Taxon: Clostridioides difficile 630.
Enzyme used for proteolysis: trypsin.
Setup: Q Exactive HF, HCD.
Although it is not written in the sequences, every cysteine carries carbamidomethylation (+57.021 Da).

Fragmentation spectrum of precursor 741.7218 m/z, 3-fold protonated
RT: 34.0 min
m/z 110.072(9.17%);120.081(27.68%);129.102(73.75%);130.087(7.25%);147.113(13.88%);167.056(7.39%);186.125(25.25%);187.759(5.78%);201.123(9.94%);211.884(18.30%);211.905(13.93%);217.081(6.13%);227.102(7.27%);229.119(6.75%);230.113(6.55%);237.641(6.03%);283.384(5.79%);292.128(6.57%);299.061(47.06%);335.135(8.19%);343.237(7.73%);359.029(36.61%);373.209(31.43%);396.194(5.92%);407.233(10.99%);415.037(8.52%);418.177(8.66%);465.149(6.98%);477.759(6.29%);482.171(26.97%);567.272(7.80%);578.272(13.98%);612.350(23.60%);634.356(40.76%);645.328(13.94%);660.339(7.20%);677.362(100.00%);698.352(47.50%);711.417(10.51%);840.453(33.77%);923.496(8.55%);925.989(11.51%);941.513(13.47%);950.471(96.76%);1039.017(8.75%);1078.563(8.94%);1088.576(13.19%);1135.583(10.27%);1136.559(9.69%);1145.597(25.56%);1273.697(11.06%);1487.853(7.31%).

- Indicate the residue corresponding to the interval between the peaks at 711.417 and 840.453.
  The step is 129.036; glutamate (E) has residue mass 129.043 and matches it.

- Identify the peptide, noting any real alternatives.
  GRGEIVVETFGKPAHSANPEK (prob. 99%)

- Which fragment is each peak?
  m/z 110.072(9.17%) [imm H];120.081(27.68%) [imm F];129.102(73.75%) [y1-H2O];130.087(7.25%) [y1-NH3];147.113(13.88%) [y1];167.056(7.39%) [unassigned];186.125(25.25%) [internal GK];187.759(5.78%) [unassigned];201.123(9.94%) [internal VE-CO];211.884(18.30%) [unassigned];211.905(13.93%) [unassigned];217.081(6.13%) [unassigned];227.102(7.27%) [internal PE];229.119(6.75%) [internal VE];230.113(6.55%) [unassigned];237.641(6.03%) [unassigned];283.384(5.79%) [unassigned];292.128(6.57%) [unassigned];299.061(47.06%) [unassigned];335.135(8.19%) [unassigned];343.237(7.73%) [unassigned];359.029(36.61%) [unassigned];373.209(31.43%) [y3];396.194(5.92%) [unassigned];407.233(10.99%) [unassigned];415.037(8.52%) [unassigned];418.177(8.66%) [unassigned];465.149(6.98%) [unassigned];477.759(6.29%) [unassigned];482.171(26.97%) [unassigned];567.272(7.80%) [unassigned];578.272(13.98%) [internal PAHSAN];612.350(23.60%) [b6];634.356(40.76%) [unassigned];645.328(13.94%) [y6];660.339(7.20%) [unassigned];677.362(100.00%) [b13-NH3²⁺];698.352(47.50%) [unassigned];711.417(10.51%) [b7];840.453(33.77%) [b8];923.496(8.55%) [b9-H2O];925.989(11.51%) [b18²⁺];941.513(13.47%) [b9];950.471(96.76%) [y9];1039.017(8.75%) [b20²⁺];1078.563(8.94%) [y10];1088.576(13.19%) [b10];1135.583(10.27%) [y11];1136.559(9.69%) [unassigned];1145.597(25.56%) [b11];1273.697(11.06%) [b12];1487.853(7.31%) [unassigned].

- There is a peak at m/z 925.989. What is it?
  m/z 925.989 corresponds to b18²⁺, i.e. the first 18 residues (GRGEIVVETFGKPAHSAN), charge 2+.

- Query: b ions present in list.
  b6, b7, b8, b9, b10, b11, b12, b18 and b20.

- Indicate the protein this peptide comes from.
  Peptidase, M20 family (CD630_20840, Q188F3), residues 176 to 196; number of other genes with the same peptide: 1.

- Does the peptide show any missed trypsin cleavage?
  1 in total, after R2.